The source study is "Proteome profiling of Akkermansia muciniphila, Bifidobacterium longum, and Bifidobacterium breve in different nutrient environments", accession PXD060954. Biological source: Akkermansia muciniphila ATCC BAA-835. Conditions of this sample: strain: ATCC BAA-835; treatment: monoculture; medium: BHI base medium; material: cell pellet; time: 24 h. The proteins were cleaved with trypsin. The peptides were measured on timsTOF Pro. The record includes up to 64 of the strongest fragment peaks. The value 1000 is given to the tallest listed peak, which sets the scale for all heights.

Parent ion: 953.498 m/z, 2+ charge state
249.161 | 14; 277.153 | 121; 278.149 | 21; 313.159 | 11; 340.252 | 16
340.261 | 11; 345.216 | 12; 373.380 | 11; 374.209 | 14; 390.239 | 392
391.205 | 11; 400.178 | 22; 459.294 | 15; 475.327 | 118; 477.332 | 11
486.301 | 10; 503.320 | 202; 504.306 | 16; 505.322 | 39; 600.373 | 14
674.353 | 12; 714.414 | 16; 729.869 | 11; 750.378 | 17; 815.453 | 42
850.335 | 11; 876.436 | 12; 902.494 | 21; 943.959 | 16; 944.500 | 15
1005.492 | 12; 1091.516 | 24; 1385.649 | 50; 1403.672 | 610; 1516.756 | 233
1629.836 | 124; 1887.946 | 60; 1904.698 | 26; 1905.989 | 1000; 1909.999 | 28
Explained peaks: 876.436 (y8) | 1091.516 (y11) | 1403.672 (y14) | 1516.756 (y15) | 1629.836 (y16) | 277.153 (b2) | 390.239 (b3) | 503.320 (b4) | 600.373 (b5) | 714.414 (b6) | 815.453 (b7) | 902.494 (b8) | 1385.649 (y14-18) | 249.161 (a2) | 475.327 (a4) | 944.500 (prec-18^2) | 1905.989 (prec) | 340.261 (int(LLL)) | 400.178 (int(PNTS))
Candidate sequences: {"YLLLPNTSGATTAEEAVR": "moderate", "YLILPNTSGATTAEEAVR": "very weak"}
The sequence fits with Ile and with Leu.
Neutral mass: 1904.981 Da